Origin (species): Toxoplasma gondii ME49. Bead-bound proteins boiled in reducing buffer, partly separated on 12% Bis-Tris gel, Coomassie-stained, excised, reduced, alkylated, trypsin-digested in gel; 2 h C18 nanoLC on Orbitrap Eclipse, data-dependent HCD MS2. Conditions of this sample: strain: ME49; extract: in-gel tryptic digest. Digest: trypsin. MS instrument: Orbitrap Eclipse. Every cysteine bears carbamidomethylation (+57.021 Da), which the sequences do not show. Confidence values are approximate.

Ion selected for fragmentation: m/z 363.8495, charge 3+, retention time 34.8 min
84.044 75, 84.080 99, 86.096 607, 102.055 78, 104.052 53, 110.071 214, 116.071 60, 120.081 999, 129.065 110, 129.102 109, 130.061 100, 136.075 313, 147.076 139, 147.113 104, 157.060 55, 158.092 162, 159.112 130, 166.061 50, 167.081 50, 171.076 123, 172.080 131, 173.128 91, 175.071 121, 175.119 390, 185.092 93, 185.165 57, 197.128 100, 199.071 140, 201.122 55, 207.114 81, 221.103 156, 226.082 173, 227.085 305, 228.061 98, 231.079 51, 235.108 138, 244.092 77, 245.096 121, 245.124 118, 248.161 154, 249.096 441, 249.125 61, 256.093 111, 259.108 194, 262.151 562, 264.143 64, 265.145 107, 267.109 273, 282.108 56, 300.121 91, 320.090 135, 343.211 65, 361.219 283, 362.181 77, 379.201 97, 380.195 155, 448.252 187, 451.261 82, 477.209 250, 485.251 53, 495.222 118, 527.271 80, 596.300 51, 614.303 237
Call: EHLDFSVSR [0.99]
Chemical formula: C47H72N14O16
Share of listed intensity explained: 52%
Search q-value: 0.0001
Identified fragments: 120.08 -> imm F, 86.10 -> imm L/I, 262.15 -> y2, 249.10 -> b2-H2O, 175.12 -> y1, 361.22 -> y3, 267.11 -> b2, 477.21 -> b4-H2O, 110.07 -> imm H, 448.25 -> y4, 158.09 -> y1-NH3, 380.20 -> b3, 235.11 -> FS internal, 245.12 -> y2-NH3, 495.22 -> b4, 207.11 -> FS-CO internal, 102.06 -> a1, 362.18 -> b3-H2O, 84.04 -> imm E-H2O, 343.21 -> y3-H2O